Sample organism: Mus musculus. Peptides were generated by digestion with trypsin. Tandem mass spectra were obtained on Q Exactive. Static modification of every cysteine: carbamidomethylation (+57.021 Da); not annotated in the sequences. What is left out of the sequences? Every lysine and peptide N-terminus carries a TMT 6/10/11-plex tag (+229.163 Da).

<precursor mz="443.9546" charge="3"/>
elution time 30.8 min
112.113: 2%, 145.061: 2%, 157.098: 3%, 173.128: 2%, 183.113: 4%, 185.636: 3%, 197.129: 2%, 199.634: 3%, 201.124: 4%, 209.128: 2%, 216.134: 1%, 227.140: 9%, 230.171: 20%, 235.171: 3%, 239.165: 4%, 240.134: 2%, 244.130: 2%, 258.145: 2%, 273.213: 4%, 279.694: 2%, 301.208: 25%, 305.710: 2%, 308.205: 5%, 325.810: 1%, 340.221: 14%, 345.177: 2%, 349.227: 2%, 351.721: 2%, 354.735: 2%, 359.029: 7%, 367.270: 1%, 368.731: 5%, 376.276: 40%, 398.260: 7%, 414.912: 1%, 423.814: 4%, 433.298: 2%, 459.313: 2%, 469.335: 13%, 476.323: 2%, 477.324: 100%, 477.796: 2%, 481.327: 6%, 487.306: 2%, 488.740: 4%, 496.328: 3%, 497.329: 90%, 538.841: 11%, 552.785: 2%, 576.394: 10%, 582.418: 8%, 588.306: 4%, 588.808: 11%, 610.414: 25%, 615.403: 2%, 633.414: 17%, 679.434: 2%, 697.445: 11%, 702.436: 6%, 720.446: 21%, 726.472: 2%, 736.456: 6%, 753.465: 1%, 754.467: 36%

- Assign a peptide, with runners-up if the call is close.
  * APVISGVTK: 99%

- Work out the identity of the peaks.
  376.276 is y1, 477.324 is y2, 239.165 is y2 2+, 576.394 is y3, 633.414 is y4, 720.446 is y5, 301.208 is b1, 398.260 is b2, 497.329 is b3, 610.414 is b4, 697.445 is b5, 754.467 is b6, 459.313 is y2-H2O, 279.694 is y3-H2O 2+, 615.403 is y4-H2O, 308.205 is y4-H2O 2+, 702.436 is y5-H2O, 351.721 is y5-H2O 2+, 679.434 is b5-H2O, 736.456 is b6-H2O, 273.213 is a1, 469.335 is a3, 582.418 is a4, 726.472 is a6, 145.061 is internal SG, 157.098 is internal GV, 173.128 is internal IS-CO, 183.113 is internal IS-H2O, 197.129 is internal PV, 201.124 is internal IS, 240.134 is internal ISG-H2O, 244.130 is internal SGV, 258.145 is internal ISG, 345.177 is internal SGVT, 230.171 is whole tag

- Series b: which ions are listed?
  b1, b2, b3, b4, b5 and b6.

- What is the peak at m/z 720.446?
  Peak at m/z 720.446, assigned y5: the last 5 residues (SGVTK), charge 1+.

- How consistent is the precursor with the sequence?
  With a calculated m/z of 443.9551, the error comes to -1.0 ppm.